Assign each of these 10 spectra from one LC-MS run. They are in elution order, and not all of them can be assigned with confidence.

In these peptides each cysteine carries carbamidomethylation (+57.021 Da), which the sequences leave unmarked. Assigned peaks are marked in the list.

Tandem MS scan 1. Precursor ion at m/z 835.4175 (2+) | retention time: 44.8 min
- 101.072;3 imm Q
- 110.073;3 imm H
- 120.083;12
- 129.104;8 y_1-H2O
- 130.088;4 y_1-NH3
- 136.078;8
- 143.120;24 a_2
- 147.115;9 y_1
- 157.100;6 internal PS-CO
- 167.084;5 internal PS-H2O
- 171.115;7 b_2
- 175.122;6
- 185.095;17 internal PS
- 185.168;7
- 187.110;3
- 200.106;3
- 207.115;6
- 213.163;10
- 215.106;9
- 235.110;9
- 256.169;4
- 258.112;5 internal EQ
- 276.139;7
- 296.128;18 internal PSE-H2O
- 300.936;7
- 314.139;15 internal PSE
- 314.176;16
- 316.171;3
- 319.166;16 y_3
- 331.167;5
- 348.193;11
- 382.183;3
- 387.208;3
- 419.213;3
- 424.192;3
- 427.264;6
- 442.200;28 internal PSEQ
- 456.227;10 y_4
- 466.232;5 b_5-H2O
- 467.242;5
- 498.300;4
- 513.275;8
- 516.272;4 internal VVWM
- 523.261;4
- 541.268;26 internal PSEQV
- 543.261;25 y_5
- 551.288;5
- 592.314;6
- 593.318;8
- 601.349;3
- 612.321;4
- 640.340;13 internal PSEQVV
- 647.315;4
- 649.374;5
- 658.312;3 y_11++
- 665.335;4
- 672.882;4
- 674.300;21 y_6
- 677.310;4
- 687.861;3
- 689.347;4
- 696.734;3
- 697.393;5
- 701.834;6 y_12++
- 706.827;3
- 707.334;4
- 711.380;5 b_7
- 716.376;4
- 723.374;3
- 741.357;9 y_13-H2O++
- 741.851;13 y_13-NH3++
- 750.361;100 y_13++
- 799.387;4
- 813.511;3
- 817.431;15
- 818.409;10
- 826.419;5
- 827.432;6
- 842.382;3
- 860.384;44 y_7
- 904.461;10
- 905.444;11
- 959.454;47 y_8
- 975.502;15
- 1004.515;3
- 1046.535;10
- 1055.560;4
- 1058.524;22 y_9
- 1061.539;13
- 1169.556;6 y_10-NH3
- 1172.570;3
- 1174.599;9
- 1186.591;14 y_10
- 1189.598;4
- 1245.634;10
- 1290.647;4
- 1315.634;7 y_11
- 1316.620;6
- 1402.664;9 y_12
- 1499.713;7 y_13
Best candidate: GLPSEQVVWMSHGDK
How sure: 99%
Error: +16.4 ppm
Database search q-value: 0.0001
Taxon: Brochothrix thermosphacta
Probable co-eluting peptide: SFFTQGVSENNISNK (2+, m/z 836.42): b_2 235.110, y_3 348.193, b_3 382.183, y_7 818.409, y_8 905.444, y_9 1004.515, y_10 1061.539, y_11 1189.598, y_12 1290.647

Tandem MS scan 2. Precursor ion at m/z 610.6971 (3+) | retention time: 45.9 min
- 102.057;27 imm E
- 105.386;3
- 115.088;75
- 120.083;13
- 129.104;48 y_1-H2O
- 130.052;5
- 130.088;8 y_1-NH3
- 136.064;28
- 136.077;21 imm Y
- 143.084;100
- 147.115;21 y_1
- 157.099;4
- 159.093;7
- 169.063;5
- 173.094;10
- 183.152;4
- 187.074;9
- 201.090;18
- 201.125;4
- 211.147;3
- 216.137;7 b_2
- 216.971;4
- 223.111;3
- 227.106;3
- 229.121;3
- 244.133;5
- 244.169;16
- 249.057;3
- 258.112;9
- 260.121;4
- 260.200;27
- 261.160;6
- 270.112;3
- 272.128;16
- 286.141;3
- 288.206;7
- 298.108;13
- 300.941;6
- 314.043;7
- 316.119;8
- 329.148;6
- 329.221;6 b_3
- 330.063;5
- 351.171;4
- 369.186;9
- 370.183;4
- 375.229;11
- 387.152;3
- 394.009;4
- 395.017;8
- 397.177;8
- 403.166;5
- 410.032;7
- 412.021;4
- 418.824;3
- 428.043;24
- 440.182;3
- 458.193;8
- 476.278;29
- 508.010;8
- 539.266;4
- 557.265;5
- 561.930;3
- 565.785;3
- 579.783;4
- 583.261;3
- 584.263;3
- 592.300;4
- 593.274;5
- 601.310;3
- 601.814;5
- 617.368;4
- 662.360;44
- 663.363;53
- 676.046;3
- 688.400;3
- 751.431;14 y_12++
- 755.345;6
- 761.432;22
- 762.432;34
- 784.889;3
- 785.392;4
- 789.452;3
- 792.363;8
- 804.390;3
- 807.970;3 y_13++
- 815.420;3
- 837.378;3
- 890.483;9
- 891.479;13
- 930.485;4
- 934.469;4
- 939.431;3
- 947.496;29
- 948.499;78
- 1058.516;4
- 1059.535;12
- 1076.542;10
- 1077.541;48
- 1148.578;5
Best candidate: SKLPIYQQIQNEIKK
How sure: 55%
Probable co-eluting peptide: AAEGEVWTDLK (2+, m/z 609.81): b_2 143.084, y_2 260.200, b_3 272.128, b_4 329.148, y_3 375.229, b_5 458.193, y_4 476.278, b_6 557.265, y_5 662.360, y_6 761.432, y_8 947.496, y_9 1076.542

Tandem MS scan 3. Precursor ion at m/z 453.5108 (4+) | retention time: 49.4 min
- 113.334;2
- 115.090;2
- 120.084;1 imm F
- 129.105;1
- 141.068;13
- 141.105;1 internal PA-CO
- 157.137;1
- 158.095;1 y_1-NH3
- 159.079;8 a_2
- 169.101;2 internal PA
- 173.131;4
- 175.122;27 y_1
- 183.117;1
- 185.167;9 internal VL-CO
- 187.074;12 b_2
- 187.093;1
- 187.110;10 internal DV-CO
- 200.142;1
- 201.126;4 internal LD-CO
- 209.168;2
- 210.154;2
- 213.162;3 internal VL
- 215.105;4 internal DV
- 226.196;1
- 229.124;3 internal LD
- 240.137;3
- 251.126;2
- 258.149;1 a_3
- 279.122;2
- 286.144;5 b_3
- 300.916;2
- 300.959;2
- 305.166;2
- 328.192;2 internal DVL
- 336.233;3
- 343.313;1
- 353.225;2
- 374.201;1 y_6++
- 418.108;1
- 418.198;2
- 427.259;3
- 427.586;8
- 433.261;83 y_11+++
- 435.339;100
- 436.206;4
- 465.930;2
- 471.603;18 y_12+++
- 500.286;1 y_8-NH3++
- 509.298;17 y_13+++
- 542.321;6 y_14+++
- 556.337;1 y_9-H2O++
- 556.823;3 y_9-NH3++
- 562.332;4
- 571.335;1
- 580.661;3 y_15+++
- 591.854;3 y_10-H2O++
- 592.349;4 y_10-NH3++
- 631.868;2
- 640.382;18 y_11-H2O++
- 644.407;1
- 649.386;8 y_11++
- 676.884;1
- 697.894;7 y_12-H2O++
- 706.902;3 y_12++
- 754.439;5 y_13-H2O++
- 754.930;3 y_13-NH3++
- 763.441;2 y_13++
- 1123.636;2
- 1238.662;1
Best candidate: ADVLDPALLRPGRFDR
How sure: 90%
Error: +16.1 ppm
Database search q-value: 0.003
Taxon: Brochothrix thermosphacta

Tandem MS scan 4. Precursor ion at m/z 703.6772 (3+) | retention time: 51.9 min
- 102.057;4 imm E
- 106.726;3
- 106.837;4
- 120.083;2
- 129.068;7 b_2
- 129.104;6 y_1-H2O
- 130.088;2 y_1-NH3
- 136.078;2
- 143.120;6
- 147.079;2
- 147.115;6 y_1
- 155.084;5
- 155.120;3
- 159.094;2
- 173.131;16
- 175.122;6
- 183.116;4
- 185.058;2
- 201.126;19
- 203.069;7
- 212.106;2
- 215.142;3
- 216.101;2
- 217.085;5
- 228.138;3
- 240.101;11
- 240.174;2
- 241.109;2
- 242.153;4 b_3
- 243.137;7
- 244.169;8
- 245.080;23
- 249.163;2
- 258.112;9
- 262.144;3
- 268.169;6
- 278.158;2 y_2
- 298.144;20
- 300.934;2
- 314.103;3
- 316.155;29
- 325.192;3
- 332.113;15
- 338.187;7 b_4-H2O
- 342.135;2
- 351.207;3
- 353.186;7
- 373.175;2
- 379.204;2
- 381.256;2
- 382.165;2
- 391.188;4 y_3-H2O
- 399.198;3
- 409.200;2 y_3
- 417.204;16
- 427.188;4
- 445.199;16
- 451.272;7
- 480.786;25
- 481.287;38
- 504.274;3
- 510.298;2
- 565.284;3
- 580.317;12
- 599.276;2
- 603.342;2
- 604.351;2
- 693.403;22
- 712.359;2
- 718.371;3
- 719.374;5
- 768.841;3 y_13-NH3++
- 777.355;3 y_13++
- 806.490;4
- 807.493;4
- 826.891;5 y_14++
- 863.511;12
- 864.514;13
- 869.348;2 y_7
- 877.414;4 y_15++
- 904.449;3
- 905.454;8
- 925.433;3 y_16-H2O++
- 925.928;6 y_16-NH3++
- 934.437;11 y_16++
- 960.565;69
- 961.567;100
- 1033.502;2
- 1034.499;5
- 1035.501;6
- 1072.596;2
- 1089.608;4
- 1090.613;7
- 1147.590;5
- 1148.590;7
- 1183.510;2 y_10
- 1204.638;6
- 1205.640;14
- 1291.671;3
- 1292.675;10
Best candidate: AGINTVQELADKSEEDMMK
How sure: 90%
Error: +15.7 ppm
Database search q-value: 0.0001
Taxon: Brochothrix thermosphacta

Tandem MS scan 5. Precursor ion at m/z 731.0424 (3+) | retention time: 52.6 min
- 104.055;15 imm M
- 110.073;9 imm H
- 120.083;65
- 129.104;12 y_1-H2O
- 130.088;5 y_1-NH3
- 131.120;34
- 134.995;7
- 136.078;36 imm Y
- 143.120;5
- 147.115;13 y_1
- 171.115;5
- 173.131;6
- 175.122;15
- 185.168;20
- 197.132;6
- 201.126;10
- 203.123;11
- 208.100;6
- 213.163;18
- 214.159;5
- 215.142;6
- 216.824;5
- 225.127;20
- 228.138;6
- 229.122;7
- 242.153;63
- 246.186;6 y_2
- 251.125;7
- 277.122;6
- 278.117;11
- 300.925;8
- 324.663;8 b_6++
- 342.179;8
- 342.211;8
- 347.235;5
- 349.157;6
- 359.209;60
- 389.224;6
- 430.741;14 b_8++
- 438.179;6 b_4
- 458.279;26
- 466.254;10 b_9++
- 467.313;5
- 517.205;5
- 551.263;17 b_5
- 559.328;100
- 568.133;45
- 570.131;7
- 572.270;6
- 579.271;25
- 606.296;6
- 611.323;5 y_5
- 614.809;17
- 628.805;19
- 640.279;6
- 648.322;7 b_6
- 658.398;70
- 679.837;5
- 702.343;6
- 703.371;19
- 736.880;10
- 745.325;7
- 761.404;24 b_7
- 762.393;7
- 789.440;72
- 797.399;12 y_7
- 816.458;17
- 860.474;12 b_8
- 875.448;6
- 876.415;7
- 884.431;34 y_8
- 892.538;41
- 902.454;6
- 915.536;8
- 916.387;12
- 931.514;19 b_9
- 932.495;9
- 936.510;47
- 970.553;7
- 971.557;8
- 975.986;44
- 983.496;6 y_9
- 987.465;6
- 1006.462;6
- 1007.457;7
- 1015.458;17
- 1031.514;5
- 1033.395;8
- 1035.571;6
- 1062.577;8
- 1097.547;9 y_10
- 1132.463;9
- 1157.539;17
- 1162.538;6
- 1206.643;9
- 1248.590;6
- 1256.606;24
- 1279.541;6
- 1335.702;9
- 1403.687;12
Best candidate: NAHDLPIVAYNVSGEYAMVK
How sure: 99%
Error: +12.5 ppm
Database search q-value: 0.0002
Taxon: Brochothrix thermosphacta
Probable co-eluting peptide: LQFETTHEGNVFMVTVPSR (3+, m/z 731.38): y_1 175.122, b_2 242.153, y_3 359.209, b_3 389.224, y_4 458.279, y_5 559.328, y_6 658.398, y_7 789.440, y_8 936.510, b_10 1157.539, y_11 1206.643, b_11 1256.606, b_12 1403.687

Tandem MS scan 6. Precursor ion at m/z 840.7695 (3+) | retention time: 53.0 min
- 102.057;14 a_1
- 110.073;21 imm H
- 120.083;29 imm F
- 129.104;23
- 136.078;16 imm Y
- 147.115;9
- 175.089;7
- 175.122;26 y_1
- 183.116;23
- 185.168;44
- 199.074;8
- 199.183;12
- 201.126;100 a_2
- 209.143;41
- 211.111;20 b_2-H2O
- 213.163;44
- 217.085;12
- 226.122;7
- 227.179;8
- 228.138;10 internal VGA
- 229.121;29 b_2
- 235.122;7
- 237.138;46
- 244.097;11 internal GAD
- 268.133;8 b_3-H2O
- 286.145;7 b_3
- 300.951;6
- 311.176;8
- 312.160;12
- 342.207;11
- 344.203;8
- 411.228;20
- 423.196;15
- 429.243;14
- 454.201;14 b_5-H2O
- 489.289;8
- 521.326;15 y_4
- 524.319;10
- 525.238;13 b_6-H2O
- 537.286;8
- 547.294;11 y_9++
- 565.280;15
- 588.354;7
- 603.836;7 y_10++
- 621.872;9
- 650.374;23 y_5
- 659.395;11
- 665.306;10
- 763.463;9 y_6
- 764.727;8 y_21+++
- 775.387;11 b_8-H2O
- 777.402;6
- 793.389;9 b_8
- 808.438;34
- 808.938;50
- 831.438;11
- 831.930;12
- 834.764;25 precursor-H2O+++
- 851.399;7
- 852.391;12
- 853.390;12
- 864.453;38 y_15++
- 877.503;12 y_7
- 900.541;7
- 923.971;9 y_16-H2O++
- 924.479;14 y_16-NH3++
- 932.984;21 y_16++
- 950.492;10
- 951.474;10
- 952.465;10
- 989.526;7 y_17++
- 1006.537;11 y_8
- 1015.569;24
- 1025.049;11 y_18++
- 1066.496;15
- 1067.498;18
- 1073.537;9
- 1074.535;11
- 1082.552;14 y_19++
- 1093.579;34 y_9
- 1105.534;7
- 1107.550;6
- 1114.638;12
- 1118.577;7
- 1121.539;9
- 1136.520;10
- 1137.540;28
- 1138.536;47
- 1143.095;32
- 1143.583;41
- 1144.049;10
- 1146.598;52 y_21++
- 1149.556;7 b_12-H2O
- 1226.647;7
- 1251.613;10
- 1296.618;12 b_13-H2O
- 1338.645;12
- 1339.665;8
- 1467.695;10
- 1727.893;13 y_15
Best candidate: EVGADAIHPGYGFLSENLEFAKR
How sure: 99%
Error: +16.7 ppm
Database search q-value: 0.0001
Probable co-eluting peptide: LVESIADVDEAIM[Oxidation]EK (2+, m/z 839.42): y_1 147.115, b_2 213.163, b_3 342.207, y_3 423.196, b_4 429.243, y_7 851.399

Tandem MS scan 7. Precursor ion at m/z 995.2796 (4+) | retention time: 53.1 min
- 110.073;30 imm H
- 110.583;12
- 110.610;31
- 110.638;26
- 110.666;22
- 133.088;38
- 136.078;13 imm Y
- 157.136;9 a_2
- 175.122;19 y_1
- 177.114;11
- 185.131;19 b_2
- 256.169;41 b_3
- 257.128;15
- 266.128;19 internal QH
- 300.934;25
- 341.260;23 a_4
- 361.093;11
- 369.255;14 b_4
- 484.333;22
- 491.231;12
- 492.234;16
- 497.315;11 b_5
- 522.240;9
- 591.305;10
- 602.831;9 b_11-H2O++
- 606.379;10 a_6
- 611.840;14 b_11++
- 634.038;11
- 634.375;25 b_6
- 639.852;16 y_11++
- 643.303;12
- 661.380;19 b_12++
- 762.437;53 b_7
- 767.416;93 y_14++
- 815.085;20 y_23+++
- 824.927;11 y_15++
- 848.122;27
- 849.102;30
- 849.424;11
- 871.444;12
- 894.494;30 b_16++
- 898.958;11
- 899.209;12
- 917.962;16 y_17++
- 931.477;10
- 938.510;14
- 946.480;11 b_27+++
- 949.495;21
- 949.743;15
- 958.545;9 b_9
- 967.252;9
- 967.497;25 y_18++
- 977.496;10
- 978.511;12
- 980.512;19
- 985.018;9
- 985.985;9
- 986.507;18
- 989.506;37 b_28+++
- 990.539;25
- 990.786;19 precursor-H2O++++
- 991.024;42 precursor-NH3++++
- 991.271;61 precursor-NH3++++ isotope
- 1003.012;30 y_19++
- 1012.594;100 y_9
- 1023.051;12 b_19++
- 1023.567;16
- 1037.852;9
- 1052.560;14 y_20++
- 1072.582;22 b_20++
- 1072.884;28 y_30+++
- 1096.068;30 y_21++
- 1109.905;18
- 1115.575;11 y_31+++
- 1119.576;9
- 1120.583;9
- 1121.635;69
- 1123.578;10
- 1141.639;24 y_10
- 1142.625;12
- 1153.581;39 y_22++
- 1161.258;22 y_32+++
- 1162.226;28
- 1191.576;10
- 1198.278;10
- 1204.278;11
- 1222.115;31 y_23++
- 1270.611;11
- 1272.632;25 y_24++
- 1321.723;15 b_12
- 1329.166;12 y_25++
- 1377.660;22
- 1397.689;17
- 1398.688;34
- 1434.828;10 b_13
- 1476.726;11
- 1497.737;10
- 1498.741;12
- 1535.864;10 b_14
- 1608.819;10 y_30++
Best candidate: LAAIQHQPVTYVLTHDSVAVGEDGPTHEPVEQLASLR
How sure: 99%
Error: +15.3 ppm
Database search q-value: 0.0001
Taxon: Brochothrix thermosphacta

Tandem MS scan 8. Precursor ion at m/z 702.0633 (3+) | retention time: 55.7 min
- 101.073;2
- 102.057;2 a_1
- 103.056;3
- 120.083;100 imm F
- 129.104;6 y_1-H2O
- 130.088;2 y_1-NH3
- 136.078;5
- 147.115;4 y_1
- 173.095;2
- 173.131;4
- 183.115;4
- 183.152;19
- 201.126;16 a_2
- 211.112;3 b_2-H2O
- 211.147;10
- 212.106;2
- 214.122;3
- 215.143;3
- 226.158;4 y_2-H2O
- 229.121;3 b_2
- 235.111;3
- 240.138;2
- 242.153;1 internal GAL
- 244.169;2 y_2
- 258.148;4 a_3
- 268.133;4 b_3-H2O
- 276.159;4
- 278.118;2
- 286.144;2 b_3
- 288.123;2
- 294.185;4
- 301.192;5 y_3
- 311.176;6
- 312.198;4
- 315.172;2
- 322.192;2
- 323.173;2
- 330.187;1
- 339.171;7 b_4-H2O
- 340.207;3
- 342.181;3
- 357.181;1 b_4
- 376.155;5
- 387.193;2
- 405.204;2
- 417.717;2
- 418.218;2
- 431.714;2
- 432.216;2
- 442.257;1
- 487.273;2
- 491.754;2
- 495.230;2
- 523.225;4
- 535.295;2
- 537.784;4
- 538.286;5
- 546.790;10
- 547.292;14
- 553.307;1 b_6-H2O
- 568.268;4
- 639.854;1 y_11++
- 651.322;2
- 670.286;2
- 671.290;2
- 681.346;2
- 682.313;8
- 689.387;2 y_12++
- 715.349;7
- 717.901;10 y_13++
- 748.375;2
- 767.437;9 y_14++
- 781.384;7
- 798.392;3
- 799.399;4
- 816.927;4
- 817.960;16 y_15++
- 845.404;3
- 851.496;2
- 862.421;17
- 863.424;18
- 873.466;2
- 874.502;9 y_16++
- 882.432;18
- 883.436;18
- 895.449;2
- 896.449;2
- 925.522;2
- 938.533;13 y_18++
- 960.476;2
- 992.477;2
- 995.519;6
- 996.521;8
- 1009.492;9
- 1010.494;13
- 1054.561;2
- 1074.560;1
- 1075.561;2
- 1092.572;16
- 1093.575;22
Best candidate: EVGALTVGVVTRPFTFEGPK
How sure: 99%
Error: +15.0 ppm
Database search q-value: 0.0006
Taxon: Brochothrix thermosphacta
Probable co-eluting peptide: NPKPYDFFPLTVNYEEK (3+, m/z 701.02): b_2 212.106, y_2 276.159, y_3 405.204, y_4 568.268, y_5 682.313, b_6 715.349, y_6 781.384, b_7 862.421, y_7 882.432, y_8 995.519, b_8 1009.492, y_9 1092.572

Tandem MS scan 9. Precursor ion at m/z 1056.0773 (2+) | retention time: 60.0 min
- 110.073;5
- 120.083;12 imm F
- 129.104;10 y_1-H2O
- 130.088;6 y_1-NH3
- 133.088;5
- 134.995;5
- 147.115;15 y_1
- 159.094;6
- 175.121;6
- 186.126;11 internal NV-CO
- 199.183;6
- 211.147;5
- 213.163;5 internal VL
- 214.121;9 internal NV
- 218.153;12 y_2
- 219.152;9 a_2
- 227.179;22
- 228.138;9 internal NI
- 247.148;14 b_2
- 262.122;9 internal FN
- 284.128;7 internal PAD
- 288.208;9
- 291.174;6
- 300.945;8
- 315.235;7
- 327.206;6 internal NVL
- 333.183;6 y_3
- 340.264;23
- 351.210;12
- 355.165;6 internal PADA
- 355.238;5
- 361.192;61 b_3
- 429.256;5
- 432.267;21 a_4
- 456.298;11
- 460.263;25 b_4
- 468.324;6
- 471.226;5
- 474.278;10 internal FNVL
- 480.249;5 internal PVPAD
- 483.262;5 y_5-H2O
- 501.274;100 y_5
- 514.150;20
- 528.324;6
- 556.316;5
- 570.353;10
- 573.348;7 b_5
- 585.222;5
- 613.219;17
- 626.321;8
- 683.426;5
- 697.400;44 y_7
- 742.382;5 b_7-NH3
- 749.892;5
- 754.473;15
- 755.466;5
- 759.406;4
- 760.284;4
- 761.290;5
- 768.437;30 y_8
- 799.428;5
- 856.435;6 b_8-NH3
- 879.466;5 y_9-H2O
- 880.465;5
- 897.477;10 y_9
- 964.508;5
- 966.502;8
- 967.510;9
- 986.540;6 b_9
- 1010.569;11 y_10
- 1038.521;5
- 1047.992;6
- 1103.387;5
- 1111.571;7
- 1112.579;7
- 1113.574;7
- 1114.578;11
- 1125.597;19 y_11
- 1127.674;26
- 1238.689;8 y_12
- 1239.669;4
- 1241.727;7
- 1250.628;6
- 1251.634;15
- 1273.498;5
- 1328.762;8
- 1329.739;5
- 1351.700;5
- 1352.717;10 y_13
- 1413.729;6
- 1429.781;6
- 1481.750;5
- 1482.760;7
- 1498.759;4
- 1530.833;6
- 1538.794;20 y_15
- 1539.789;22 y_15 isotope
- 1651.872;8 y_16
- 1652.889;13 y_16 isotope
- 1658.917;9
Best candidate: VFNVLGENIDLEAPVPADAK
How sure: 90%
Error: +21.5 ppm
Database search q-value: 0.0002
Taxon: Brochothrix thermosphacta
Probable co-eluting peptide: IILIGATTSNPYIAINPAIR (2+, m/z 1056.13): y_1 175.121, b_2 227.179, y_2 288.208, b_3 340.264, y_4 456.298, y_6 683.426, y_7 754.473, y_10 1127.674, y_11 1241.727, y_16 1658.917

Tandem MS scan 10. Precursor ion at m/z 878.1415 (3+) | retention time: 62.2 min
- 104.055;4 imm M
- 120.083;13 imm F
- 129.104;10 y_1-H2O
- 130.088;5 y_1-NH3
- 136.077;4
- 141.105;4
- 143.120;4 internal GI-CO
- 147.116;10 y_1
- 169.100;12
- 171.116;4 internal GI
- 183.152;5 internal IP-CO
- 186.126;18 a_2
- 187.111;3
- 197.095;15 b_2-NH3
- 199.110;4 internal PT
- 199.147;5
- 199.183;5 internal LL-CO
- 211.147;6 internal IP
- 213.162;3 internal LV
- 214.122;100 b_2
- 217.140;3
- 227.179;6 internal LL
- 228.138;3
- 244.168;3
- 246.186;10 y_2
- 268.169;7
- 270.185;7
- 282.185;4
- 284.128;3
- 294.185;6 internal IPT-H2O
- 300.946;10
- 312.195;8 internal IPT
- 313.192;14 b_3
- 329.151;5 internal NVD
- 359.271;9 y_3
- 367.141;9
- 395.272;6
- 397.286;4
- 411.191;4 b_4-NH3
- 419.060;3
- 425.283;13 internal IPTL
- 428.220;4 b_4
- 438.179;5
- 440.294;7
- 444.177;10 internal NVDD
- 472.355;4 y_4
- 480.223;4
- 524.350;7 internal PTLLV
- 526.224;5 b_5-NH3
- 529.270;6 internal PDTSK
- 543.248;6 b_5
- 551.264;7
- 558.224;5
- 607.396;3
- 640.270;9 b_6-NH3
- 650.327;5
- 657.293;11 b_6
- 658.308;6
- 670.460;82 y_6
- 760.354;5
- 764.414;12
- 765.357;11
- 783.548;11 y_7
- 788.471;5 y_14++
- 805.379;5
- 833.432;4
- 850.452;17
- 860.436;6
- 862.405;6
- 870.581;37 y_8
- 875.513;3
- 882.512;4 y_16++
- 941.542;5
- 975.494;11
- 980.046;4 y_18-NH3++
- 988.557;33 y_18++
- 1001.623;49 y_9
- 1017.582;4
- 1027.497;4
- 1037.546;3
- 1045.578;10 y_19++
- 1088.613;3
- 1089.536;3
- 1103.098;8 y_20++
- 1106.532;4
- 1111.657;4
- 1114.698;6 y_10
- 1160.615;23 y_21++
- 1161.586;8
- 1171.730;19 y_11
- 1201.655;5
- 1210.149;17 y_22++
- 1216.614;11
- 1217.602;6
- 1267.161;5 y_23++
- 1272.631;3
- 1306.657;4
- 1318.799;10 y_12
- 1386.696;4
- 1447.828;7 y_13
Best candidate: VNVDDNPDTSKEFGIMSIPTLLVK
How sure: 90%
Error: +21.3 ppm
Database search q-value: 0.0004
Taxon: Brochothrix thermosphacta

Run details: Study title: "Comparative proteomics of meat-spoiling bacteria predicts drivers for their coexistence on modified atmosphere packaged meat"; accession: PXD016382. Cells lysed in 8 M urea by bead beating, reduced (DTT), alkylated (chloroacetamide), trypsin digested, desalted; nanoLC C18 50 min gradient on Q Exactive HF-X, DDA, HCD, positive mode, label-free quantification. The sample: material: bacterial cells; medium: meat simulation medium; time: exponential growth phase. For digestion, trypsin was used. Measured on Q Exactive HF-X (HCD).